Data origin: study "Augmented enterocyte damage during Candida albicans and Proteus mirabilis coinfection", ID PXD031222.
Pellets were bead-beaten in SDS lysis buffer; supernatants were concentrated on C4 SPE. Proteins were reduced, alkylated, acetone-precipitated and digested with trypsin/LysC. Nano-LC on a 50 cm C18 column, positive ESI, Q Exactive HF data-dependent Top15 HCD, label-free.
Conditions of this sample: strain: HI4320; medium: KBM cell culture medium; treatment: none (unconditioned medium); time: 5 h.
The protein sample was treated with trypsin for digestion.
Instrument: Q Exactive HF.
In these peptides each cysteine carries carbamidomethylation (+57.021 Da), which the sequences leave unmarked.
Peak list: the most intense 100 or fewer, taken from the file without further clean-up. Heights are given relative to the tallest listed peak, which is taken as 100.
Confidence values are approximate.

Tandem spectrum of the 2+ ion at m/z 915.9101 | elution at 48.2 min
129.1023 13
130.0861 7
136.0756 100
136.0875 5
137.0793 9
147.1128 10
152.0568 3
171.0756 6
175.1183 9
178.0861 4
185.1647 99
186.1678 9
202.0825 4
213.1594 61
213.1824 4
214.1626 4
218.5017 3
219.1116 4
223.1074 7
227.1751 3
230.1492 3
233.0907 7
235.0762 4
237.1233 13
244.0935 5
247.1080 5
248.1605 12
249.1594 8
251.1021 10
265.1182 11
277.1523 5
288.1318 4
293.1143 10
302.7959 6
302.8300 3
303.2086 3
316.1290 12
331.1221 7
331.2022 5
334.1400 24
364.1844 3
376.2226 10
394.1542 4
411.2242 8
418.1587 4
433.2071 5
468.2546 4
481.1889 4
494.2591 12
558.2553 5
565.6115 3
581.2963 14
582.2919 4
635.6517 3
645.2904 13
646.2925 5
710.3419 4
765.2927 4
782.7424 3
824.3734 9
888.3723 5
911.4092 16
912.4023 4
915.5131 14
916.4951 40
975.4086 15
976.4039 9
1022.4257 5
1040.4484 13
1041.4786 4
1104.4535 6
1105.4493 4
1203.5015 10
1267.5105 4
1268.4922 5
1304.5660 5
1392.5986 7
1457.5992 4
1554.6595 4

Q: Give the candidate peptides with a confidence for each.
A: {"VIYSTYESNESM[Oxidation]YTK": "99%"}

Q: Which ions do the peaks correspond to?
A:
- y1-H2O, 129.1023
- y1-NH3, 130.0861
- immonium Y, 136.0756
- immonium Y iso1, 137.0793
- y1, 147.1128
- a2, 185.1647
- a2 iso1, 186.1678
- internal SN, 202.0825
- b2, 213.1594
- b2 iso1, 214.1626
- internal YS-CO, 223.1074
- y2-H2O, 230.1492
- internal YS-H2O, 233.0907
- internal SM[Oxidation], 235.0762
- internal TY-CO, 237.1233
- internal NE, 244.0935
- internal TY-H2O, 247.1080
- y2, 248.1605
- internal IY-CO, 249.1594
- internal YS, 251.1021
- internal TY, 265.1182
- internal IY, 277.1523
- internal YE, 293.1143
- internal ESN, 331.1221
- internal IYS, 364.1844
- b3, 376.2226
- y3, 411.2242
- internal SNES, 418.1587
- internal STYE, 481.1889
- y4-CH4SO, 494.2591
- y4, 558.2553
- y5-CH4SO, 581.2963
- y5, 645.2904
- y5 iso1, 646.2925
- y7-CH4SO, 824.3734
- y7, 888.3723
- y8-CH4SO, 911.4092
- y8, 975.4086
- y8 iso1, 976.4039
- b9-NH3, 1040.4484
- y9, 1104.4535
- y9 iso1, 1105.4493
- y10, 1267.5105
- y11-CH4SO, 1304.5660
- y13-CH4SO, 1554.6595

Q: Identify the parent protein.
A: Putrescine-binding periplasmic protein (potD, B4EYH9, Proteus mirabilis), residues 53 to 67.

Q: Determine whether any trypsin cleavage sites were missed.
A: It has none.

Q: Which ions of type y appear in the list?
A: y1, y2, y3, y4, y5, y7, y8, y9 and y10.